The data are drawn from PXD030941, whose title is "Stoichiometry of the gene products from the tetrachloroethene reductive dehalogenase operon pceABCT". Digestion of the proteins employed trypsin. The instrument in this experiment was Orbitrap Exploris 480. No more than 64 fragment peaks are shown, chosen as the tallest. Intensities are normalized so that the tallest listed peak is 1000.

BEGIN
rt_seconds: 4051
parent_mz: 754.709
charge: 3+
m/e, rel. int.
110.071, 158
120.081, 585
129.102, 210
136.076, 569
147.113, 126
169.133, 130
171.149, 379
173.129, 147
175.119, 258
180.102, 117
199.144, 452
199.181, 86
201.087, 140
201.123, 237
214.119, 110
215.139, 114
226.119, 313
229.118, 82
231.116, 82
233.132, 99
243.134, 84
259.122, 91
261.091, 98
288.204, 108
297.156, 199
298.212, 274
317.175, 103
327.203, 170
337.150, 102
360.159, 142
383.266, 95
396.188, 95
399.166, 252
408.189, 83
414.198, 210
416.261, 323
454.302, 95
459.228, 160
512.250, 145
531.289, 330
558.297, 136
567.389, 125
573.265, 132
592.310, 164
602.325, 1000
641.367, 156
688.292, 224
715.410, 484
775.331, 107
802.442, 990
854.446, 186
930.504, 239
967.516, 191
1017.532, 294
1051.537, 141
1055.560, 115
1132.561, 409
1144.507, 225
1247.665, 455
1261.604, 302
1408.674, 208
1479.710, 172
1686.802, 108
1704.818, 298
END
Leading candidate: VVVMEPQAFEDSQSIADQLR
Assignment confidence: 99%
Chemical formula: C97H156N26O34S
Explained intensity: 64%
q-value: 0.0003
Measured neutral mass: 2261.105 Da
Order taken from the database: M4-E5, P6-Q7
Ions assigned:
- 120.081: Imm-F
- 171.149: a2
- 173.129: SI-CO internal
- 175.119: y1
- 199.144: b2
- 201.123: SI internal
- 226.119: PQ internal
- 231.116: VM internal
- 261.091: ME internal
- 288.204: y2
- 297.156: PQA internal
- 298.212: b3
- 360.159: VME internal
- 416.261: y3
- 459.228: VVME internal
- 531.289: y4
- 558.297: b5
- 573.265: PQAFE internal
- 602.325: y5
- 688.292: PQAFED internal
- 715.410: y6
- 802.442: y7
- 854.446: b8
- 930.504: y8
- 1017.532: y9
- 1132.561: y10
- 1261.604: y11
- 1408.674: y12
- 1479.710: y13
- 1686.802: y15-H2O
- 1704.818: y15